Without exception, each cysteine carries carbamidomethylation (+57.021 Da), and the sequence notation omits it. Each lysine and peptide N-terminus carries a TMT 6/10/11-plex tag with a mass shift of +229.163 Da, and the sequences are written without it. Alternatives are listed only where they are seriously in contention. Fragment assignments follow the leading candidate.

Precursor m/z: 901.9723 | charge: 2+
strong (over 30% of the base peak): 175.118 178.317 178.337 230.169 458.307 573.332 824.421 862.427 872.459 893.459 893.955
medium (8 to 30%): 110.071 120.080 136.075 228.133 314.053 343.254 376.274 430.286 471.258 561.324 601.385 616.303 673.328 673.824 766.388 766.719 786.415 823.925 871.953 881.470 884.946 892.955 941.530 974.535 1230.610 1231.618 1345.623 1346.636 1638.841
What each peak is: 175.12 [y1 +R]; 458.31 [y4 +LIG]; 573.33 [y5 +D]; 941.53 [y8 +RPD]; 471.26 [y8^2]; 343.25 [b1 +L]; 430.29 [b2 +S]; 561.32 [b3 +M]; 862.43 [b5 +WD]; 1230.61 [b8 +RPD]; 1345.62 [b9 +D]; 673.33 [b9^2]; 786.42 [b11^2 +LI]; 892.96 [prec-H2O^2]; 893.46 [prec-NH3^2]; 230.17 [tag ion]; 673.82 [b9^2+i]; 893.96 [prec-NH3^2+i]; 1231.62 [b8+i]; 1346.64 [b9+i]
Ranked matches:
#1 LSMWDRPDDLIGR	0.99
Mods: only the fixed ones
Formula: C76[13C]4H128N21[15N]O23S
Theoretical neutral mass: 1801.9348 Da
Precursor error: -2.6 ppm
Explained intensity: 58%
Source protein: Transcription elongation regulator 1 (TCERG1, O14776)
Organism: Homo sapiens
Observed mass: 1801.930 Da
Residues whose order the peaks leave open: W4-D5, R6-D8

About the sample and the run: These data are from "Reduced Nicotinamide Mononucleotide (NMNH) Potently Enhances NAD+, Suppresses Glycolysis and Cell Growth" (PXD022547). The sample comes from Homo sapiens. Sample details: material: cultured cells. Proteins were proteolysed with trypsin. Mass spectrometer Orbitrap Fusion Lumos, fragmentation HCD.